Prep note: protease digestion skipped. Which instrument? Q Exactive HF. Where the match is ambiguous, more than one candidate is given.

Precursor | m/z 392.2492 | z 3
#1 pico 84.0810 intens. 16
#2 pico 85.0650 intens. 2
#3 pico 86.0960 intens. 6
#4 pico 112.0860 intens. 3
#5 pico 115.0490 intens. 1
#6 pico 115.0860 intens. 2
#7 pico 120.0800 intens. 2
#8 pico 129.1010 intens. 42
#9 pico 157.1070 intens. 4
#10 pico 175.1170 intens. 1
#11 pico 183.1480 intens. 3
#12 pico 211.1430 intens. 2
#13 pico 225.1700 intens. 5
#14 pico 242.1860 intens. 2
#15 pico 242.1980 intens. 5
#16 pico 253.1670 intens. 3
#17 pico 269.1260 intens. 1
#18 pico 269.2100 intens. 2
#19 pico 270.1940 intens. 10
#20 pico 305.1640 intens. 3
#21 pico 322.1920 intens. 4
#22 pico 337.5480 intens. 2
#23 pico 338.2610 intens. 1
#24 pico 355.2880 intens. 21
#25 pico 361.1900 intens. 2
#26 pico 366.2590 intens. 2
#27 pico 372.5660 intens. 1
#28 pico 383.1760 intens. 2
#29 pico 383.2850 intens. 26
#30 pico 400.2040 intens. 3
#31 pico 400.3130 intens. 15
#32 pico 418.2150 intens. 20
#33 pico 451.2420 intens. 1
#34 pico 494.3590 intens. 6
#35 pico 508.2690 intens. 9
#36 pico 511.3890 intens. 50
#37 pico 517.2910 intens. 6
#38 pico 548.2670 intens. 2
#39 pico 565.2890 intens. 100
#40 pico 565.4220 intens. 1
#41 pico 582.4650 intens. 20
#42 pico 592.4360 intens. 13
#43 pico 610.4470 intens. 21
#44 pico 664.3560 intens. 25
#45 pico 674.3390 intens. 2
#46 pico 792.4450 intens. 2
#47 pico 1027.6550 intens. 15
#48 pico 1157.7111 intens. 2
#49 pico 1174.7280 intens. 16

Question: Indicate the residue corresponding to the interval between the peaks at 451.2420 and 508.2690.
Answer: A gap of 57.0270 fits glycine (G), residue mass 57.0215.

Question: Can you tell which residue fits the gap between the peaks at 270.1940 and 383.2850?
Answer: The separation is 113.0910, consistent with leucine or isoleucine (L/I) at residue mass 113.0841.

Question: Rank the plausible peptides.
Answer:
1. RIIKVGGERF - very strong

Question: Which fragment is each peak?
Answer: 322.19 (y2+); 451.24 (y3+); 508.27 (y4+); 565.29 (y5+); 664.36 (y6+); 792.45 (y7+); 270.19 (b2+); 383.29 (b3+); 511.39 (b4+); 610.45 (b5+); 305.16 (y2-NH3+); 548.27 (y5-NH3+); 253.17 (b2-NH3+); 366.26 (b3-NH3+); 183.15 (b3-H2O++); 494.36 (b4-NH3+); 592.44 (b5-H2O+); 242.20 (a2+); 355.29 (a3+); 582.47 (a5+); 1174.73 (precursor+); 400.20 (internal GGER); 84.08 (imm(K-NH3)); 86.10 (imm(L/I)); 120.08 (imm(F))

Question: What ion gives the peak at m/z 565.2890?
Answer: m/z 565.2890 represents y5+, namely the last 5 residues (GGERF), charge 1+.

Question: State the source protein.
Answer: Actin-related protein 2 (ACTR2, P61160), residues 250 to 259.